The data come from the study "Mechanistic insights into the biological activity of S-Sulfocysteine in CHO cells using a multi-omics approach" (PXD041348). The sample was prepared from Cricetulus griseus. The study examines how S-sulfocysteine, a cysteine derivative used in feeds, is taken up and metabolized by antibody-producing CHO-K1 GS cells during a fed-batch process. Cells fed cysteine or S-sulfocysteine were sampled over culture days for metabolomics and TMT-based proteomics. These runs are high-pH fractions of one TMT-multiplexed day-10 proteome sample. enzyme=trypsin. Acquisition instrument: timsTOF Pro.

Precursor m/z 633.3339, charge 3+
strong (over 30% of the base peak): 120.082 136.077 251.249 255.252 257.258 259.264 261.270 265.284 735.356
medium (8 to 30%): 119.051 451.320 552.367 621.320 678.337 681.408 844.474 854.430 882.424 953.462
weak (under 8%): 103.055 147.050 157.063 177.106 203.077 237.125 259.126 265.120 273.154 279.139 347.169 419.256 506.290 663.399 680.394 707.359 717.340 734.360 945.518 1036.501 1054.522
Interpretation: [TMTpro]-NSDGGFATYETK[TMTpro] (99%)
Modifications: a TMTpro tag on the N-terminus and a TMTpro tag on K12
Calculated monoisotopic mass: 1896.9715 Da
Matched intensity: 49%
Order not shown by the fragments: none
Fragment annotation: y(1) at 451.320, y(2) at 552.367, y(3) at 681.408, y(4) at 844.474, y(5) at 945.518, b(1) at 419.256, b(2) at 506.290, b(3) at 621.320, b(4) at 678.337, b(5) at 735.356, b(6) at 882.424, b(7) at 953.462, b(8) at 1054.522, y(3)-H2O at 663.399, b(5)-H2O at 717.340, b(8)-H2O at 1036.501, a(5) at 707.359, a(6) at 854.430, internal TY-CO at 237.125, internal TY at 265.120, imm. F at 120.082, imm. Y at 136.077